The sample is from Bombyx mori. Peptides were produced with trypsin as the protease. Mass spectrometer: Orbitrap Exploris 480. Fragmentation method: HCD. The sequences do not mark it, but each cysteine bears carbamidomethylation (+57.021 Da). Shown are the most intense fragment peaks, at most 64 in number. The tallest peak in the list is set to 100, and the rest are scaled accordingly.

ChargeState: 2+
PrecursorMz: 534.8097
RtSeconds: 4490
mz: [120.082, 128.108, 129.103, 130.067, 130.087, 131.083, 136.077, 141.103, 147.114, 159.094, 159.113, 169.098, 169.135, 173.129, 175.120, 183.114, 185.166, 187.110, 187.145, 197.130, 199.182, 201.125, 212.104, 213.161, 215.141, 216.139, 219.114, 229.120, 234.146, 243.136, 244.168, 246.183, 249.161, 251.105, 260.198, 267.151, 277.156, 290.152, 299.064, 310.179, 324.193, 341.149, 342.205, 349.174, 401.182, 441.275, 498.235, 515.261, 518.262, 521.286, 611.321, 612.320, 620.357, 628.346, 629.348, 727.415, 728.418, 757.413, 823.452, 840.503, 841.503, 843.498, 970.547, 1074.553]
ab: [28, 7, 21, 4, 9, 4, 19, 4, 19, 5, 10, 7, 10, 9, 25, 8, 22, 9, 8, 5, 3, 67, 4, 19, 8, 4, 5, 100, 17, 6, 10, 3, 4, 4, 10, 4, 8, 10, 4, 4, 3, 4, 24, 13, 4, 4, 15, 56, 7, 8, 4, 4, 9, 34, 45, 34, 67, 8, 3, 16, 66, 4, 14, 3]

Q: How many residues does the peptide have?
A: It contains 9 residues.

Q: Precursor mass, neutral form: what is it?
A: First m/z − 1.00728, then × 2: 1067.605 Da.

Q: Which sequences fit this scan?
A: VEIVLPNER
P(correct): 99%

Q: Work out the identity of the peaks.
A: 175.120: y1 | 515.261: y4 | 628.346: y5 | 727.415: y6 | 840.503: y7 | 229.120: b2 | 342.205: b3 | 441.275: b4 | 401.182: y3-NH3 | 498.235: y4-NH3 | 611.321: y5-NH3 | 324.193: b3-H2O | 201.125: a2 | 341.149: internal PNE